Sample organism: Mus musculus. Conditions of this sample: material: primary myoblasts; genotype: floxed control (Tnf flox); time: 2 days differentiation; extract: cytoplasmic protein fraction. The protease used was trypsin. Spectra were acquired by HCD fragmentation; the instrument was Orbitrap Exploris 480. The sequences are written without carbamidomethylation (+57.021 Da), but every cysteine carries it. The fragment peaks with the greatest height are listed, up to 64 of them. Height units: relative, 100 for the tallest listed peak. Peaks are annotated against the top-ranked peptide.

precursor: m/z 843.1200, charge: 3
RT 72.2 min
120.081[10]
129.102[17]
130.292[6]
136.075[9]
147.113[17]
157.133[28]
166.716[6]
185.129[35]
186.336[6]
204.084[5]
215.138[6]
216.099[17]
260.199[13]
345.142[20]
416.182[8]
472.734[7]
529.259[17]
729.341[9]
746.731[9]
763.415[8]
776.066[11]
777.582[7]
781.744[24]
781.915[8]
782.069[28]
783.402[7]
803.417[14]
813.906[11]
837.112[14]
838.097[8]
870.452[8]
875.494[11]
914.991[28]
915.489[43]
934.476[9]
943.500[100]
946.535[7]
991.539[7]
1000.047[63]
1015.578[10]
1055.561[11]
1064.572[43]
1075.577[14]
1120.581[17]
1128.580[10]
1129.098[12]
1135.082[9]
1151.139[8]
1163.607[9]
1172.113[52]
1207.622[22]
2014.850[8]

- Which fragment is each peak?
  943.500: y17++ | 1000.047: y18++ | 1172.113: y21++ | 1064.572: y19++ | 915.489: y16++ isotope | 185.129: b2 | 914.991: y16++ | 157.133: a2 | 781.744: y21+++ | 1207.622: y22++ | 345.142: internal SQE | 216.099: internal SQ | 529.259: b5 | 129.102: y1-H2O | 147.113: y1 | 1075.577: y9 | 837.112: precursor-H2O+++ | 260.199: y2 | 1055.561: y19-H2O++ | 875.494: y7 | 1128.580: y20++ | 1163.607: y21-NH3++ | 416.182: internal ASQE | 991.539: y18-NH3++ | 946.535: y8

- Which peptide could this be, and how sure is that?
  1. IASQELGPAVDKDKEALMEEILK, 0.99